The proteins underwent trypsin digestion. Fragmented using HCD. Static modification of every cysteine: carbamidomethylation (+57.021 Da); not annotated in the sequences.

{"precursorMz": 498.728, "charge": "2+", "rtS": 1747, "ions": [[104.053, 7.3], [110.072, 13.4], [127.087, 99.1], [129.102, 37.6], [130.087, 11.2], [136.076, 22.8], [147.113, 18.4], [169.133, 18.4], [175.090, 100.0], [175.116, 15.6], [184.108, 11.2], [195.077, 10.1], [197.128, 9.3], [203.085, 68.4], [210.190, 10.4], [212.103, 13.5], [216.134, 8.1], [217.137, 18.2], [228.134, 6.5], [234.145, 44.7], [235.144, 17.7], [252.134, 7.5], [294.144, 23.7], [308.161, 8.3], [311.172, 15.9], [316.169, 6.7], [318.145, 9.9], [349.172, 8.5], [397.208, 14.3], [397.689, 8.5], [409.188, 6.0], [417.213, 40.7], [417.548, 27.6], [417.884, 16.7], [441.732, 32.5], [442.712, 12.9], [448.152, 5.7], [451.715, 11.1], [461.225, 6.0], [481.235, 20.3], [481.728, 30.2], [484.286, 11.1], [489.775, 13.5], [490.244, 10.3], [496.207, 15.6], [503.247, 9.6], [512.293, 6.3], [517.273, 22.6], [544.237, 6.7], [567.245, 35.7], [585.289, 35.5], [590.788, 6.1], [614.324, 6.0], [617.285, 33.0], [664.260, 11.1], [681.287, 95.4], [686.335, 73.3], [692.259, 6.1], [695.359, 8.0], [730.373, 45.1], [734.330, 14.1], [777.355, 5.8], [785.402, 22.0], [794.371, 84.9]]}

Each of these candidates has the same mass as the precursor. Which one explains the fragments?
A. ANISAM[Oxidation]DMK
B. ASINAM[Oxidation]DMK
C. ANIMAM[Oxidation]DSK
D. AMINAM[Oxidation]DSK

The answer is D, AMINAM[Oxidation]DSK. Count the b and y ions that match: 1 for A, 1 for B, 5 for C and 10 for D.

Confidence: near certain, 99%
What each peak is:
m/z 147.113: y1
m/z 234.145: y2
m/z 349.172: y3
m/z 496.207: y4
m/z 567.245: y5
m/z 681.287: y6
m/z 794.371: y7
m/z 397.689: y7(2+)
m/z 203.085: b2
m/z 316.169: b3
m/z 129.102: y1-18
m/z 130.087: y1-17
m/z 216.134: y2-18
m/z 503.247: y5-64
m/z 617.285: y6-64
m/z 664.260: y6-17
m/z 730.373: y7-64
m/z 175.090: a2
m/z 448.152: internal-NAM[Oxidation]D
m/z 104.053: M immonium